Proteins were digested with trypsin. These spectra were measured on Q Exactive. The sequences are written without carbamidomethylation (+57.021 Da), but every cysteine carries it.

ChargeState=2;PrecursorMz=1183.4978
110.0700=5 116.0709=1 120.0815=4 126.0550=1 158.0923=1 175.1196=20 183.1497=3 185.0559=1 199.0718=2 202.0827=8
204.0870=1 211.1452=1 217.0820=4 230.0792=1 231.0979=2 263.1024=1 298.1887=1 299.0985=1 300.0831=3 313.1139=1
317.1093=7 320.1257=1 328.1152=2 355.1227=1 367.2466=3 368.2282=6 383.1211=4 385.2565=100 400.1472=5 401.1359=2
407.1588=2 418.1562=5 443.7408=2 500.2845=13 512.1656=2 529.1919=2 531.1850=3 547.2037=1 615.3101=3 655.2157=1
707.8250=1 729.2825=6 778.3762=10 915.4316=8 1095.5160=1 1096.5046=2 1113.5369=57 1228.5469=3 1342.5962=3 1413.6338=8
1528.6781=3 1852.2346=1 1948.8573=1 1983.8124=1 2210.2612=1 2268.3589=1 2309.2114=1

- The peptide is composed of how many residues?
  Length: 21 residues.

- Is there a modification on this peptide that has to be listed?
  None.

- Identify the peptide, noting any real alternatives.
  SNDTESGFDANDPTHYDDPLR
Match probability: 99%

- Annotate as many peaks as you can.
  110.0700 [imm H] | 120.0815 [imm F] | 158.0923 [y(1)-NH3] | 175.1196 [y(1)] | 183.1497 [int PL-CO] | 185.0559 [b(2)-NH3] | 199.0718 [int DT-H2O] | 202.0827 [b(2)] | 211.1452 [int PL] | 217.0820 [int DT] | 230.0792 [int ND] | 231.0979 [int TE] | 263.1024 [int FD] | 299.0985 [b(3)-H2O] | 300.0831 [b(3)-NH3] | 317.1093 [b(3)] | 320.1257 [int GFD] | 328.1152 [int DDP] | 367.2466 [y(3)-H2O] | 368.2282 [y(3)-NH3] | 385.2565 [y(3)] | 400.1472 [b(4)-H2O] | 401.1359 [b(4)-NH3] | 407.1588 [int SGFD] | 418.1562 [b(4)] | 500.2845 [y(4)] | 529.1919 [b(5)-H2O] | 531.1850 [int HYDD] | 547.2037 [b(5)] | 615.3101 [y(5)] | 729.2825 [int PTHYDD] | 778.3762 [y(6)] | 915.4316 [y(7)] | 1095.5160 [y(9)-H2O] | 1096.5046 [y(9)-NH3] | 1113.5369 [y(9)] | 1228.5469 [y(10)] | 1342.5962 [y(11)] | 1413.6338 [y(12)] | 1528.6781 [y(13)] | 1948.8573 [y(17)]

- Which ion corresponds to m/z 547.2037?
  It is b(5) at m/z 547.2037: the first 5 residues (SNDTE), charge 1+.